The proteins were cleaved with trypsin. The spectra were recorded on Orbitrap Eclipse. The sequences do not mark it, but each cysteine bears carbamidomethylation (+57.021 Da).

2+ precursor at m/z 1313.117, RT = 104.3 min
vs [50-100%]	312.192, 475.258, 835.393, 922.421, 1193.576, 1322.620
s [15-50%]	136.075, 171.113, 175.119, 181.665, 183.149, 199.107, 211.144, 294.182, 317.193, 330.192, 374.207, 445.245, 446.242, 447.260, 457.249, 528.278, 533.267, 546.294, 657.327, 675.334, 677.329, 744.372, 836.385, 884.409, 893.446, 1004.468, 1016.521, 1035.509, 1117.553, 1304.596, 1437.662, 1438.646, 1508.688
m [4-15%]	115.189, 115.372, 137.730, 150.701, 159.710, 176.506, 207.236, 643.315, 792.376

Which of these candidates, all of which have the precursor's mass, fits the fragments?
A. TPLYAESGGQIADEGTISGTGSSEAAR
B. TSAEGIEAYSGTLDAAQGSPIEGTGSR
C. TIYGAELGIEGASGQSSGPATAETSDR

A, which is TPLYAESGGQIADEGTISGTGSSEAAR.

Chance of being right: 99%
Fragment annotation: Imm-Y 136.075; a2 171.113; y1 175.119; internal PL-CO 183.149; b2 199.107; internal PL 211.144; b3-H2O 294.182; b3 312.192; y3 317.193; internal PLY 374.207; internal PLYA 445.245; y4 446.242; a4 447.260; b4-H2O 457.249; b4 475.258; b5-H2O 528.278; y5 533.267; b5 546.294; b6-H2O 657.327; b6 675.334; y7 677.329; y9 835.393; y10 922.421; b10 1004.468; y11 1035.509; b11 1117.553; y13 1193.576; p-NH3^2+ 1304.596; y14 1322.620; y15 1437.662; y16 1508.688